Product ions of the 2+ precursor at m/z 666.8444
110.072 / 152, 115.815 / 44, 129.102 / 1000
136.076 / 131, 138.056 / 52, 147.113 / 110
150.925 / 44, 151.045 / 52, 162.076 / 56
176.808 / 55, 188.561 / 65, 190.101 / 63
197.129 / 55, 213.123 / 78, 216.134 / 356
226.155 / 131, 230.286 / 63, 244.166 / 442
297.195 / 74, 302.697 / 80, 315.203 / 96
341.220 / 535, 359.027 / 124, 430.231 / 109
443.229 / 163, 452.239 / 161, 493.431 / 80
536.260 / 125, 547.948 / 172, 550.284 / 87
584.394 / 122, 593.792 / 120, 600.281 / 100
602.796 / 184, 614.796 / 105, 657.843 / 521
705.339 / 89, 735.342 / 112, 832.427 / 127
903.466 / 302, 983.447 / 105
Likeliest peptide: SKVDAPVEKPPK with a calcium ion in place of two protons (+37.947 Da); the site is not settled
Confidence in the match: 0.90
Precursor neutral mass: 1331.674 Da
Labelled peaks: 129.102 is y1-H2O+; 147.113 is y1+; 197.129 is int(PV); 216.134 is b2+; 226.155 is y2-H2O+; 244.166 is y2+; 297.195 is b3-H2O+; 315.203 is b3+; 341.220 is y3+; 430.231 is b4+; 443.229 is y8-H2O++; 452.239 is y8++; 536.260 is b10-H2O++; 550.284 is y10-H2O++; 593.792 is b11++; 657.843 is prec-H2O++; 832.427 is y7+; 903.466 is y8+

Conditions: The sample was sourced from Arabidopsis thaliana. The sample: material: seedlings, 3 days old; strain: Col-0; genotype: pACTIN2::FLAG-eL18y transgenic; extract: anti-FLAG immunoprecipitate; method: in-gel digest, nanoLC-MS/MS Q Exactive. The digesting enzyme was trypsin. Fragmentation technique: HCD.